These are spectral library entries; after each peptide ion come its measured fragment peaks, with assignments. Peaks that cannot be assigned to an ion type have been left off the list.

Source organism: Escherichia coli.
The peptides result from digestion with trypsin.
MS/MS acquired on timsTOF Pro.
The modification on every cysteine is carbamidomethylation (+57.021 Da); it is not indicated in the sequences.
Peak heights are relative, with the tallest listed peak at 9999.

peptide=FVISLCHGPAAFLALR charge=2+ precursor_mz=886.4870
```text
• 429.247; 132 b4-H2O
• 619.385; 111 y5
• 829.431; 127 a7
• 857.426; 234 b7
• 858.513; 394 y8
• 915.534; 832 y9
• 1052.592; 444 y10
• 1212.625; 364 y11
• 1325.701; 196 y12
• 1412.734; 449 y13
• 1525.817; 428 y14
• 1771.956; 9999 p
```
Match confidence: almost certain, 99%

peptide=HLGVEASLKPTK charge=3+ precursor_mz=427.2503
```text
• 223.157; 1783 a2
• 248.162; 1409 y2
• 286.139; 529 GVE internal
• 290.162; 3025 b3-H2O
• 308.172; 3220 b3
• 327.201; 1196 y3-H2O
• 345.214; 9115 y3
• 379.243; 2954 a4
• 407.238; 9999 b4
• 455.296; 884 y4-H2O
• 456.276; 673 y4-NH3
• 473.305; 3415 y4
• 508.284; 1426 b10-NH3 2+
• 518.268; 776 b5-H2O
• 536.280; 5761 b5
• 579.325; 852 a6
• 589.308; 599 b6-H2O
• 607.315; 2318 b6
• 640.365; 579 p 2+
• 666.353; 565 a7
• 673.419; 1741 y6
• 676.329; 506 b7-H2O
• 694.348; 1454 b7
• 744.455; 2315 y7
• 779.438; 391 a8
• 807.426; 407 b8
• 855.494; 380 y8-H2O
• 873.501; 565 y8
```
Match confidence: almost certain, 99%